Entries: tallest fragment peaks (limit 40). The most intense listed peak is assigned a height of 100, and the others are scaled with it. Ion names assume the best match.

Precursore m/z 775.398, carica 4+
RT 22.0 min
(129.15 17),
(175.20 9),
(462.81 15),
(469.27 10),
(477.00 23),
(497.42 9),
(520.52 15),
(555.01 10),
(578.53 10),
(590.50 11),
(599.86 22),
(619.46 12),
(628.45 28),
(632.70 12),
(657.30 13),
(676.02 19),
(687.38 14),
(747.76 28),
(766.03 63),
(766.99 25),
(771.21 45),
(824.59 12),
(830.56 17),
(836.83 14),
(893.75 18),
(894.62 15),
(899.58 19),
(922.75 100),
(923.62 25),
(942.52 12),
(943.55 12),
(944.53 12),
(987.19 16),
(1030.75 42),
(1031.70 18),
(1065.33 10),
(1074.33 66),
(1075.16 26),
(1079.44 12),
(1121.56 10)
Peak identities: 129.15 is a1, 175.20 is y1, 469.27 is a4, 477.00 is b8²⁺, 497.42 is b4, 520.52 is b9²⁺, 628.45 is b11²⁺, 771.21 is p-H2O⁴⁺, 830.56 is y24³⁺, 836.83 is y15²⁺, 922.75 is y18²⁺, 987.19 is y19²⁺, 1030.75 is y20²⁺, 1074.33 is y21²⁺
Best candidate: RKPDLENVSSEGGGGTLDNLDKSSEKPLR
How sure: strong
Formula: C128H216N40O49 | Calculated monoisotopic mass: 3097.5640 Da | Source protein: Telomere-associated protein RIF1 (Rif1, Q6PR54) | Organism: Mus musculus | Neutral mass: 3097.563 Da | Stretches of unproven order: R1-D4, E6-V8, G15-L28

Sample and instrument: The biological material was derived from Mus musculus. The sample: strain: TX1072 female embryonic stem cell line or derived clone; material: embryonic stem cell nuclear extract; extract: anti-FLAG immunoprecipitation, on-bead digest. The digest was prepared with trypsin. The instrument was Orbitrap Fusion, and the fragmentation method was HCD. Expect fragment mass errors of up to 0.5 m/z.